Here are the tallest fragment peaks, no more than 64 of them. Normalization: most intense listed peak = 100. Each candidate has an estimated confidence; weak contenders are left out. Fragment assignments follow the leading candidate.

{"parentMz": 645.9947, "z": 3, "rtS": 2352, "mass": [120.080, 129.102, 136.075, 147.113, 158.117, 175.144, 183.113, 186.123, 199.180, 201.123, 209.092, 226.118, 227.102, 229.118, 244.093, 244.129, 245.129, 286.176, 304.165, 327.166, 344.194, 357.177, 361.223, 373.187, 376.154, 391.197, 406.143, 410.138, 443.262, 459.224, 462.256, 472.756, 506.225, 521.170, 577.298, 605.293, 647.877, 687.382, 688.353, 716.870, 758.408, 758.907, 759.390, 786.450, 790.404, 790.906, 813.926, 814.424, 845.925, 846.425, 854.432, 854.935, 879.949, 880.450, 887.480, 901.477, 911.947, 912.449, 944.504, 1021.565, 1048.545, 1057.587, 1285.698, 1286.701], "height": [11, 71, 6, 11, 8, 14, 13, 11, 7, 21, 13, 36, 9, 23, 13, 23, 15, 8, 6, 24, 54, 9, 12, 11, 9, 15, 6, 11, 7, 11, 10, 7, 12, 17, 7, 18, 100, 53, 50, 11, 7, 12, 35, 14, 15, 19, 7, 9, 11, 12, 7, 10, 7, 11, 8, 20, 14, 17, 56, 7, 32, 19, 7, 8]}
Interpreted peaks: [(147.113, "y1 +K"), (462.256, "y4 +SVE"), (688.353, "y6 +PE"), (759.390, "y7 +A"), (887.480, "y8 +K"), (944.504, "y9 +G"), (472.756, "y9^2+"), (1057.587, "y10 +I"), (1285.698, "y12 +DL"), (716.870, "y13^2+ +M(+15.99)"), (790.404, "y14^2+ +F"), (854.432, "y15^2+ +Q"), (911.947, "y16^2+ +D"), (229.118, "b2 +LD"), (357.177, "b3 +Q"), (129.102, "y1-18"), (758.408, "y14-64^2+"), (845.925, "y15-17^2+"), (879.949, "y16-64^2+"), (201.123, "a2"), (376.154, "M(+15.99)DL internal"), (410.138, "FM(+15.99)D internal"), (120.080, "F immonium"), (758.907, "y14-64^2+ isotope"), (790.906, "y14^2+ isotope"), (846.425, "y15-17^2+ isotope"), (854.935, "y15^2+ isotope"), (880.450, "y16-64^2+ isotope"), (912.449, "y16^2+ isotope"), (1286.701, "y12 isotope")]
Leading candidate: LDQFM(+15.99)DLIGKAPESVEK (99%)
Modifications: oxidation on M5; Molecular formula: C85H138N20O29S; Theoretical neutral mass: 1934.9659 Da; Error: -1.9 ppm; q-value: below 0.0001; Source protein: OmpA-like domain-containing protein (CUC04_05725, A0A2G9IGQ0); Protein positions: 269-285; Measured neutral mass: 1934.962 Da; Order taken from the database: D6-L7, P12-E13, S14-E16

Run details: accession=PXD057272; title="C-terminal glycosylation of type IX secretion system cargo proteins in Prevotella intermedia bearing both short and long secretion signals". Sample origin: Prevotella intermedia ATCC 25611 = DSM 20706. The sample: strain: ATCC 25611; medium: brain-heart infusion and tryptic soy broth with hemin, vitamin K and cysteine; time: 24 h growth. Digestion enzyme: trypsin. Spectrometer: Orbitrap Fusion Lumos.